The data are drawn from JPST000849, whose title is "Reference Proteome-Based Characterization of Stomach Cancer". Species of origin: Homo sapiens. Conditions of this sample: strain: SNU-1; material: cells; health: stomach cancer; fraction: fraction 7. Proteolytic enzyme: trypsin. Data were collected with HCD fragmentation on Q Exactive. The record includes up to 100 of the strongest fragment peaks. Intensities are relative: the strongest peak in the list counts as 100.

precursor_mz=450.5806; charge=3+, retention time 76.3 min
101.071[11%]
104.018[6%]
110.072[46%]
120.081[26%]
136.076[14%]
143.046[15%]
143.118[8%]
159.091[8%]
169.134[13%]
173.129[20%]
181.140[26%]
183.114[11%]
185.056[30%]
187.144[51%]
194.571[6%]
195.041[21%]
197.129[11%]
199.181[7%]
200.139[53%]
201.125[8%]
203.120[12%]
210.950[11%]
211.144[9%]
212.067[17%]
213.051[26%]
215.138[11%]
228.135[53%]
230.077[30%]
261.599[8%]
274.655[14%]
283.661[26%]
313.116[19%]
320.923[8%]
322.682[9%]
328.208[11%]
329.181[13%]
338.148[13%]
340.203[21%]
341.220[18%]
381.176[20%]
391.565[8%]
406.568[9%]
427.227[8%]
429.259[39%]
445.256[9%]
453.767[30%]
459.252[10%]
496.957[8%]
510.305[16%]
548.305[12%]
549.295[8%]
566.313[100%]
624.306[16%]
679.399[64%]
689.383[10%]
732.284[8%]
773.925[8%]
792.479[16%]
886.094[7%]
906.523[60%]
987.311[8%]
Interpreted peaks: 181.140 is y1; 328.208 is y2; 429.259 is y3; 566.313 is y4; 283.661 is y4(2+); 679.399 is y5; 340.203 is y5(2+); 792.479 is y6; 906.523 is y7; 453.767 is y7(2+); 510.305 is y8(2+); 230.077 is b2; 548.305 is y4-18; 274.655 is y4-18(2+); 445.256 is y7-17(2+); 212.067 is b2-18; 213.051 is b2-17; 313.116 is b3-18; 187.144 is internal TI-28; 197.129 is internal TI-18; 200.139 is internal IN-28; 215.138 is internal TI; 228.135 is internal IN; 329.181 is internal NTI; 341.220 is internal INL; 110.072 is H immonium; 120.081 is F immonium
Proposed sequence: DNTINLIHTFR(+6.02)
Reliability: 0.99
Mods: a heavy SILAC label on R11
Formula: C53[13C]6H94N18O18
Monoisotopic mass: 1348.7195 Da
Source protein: Actin-related protein 2/3 complex subunit 2 (ARPC2, O15144)
Species: Homo sapiens
Precursor neutral mass: 1348.720 Da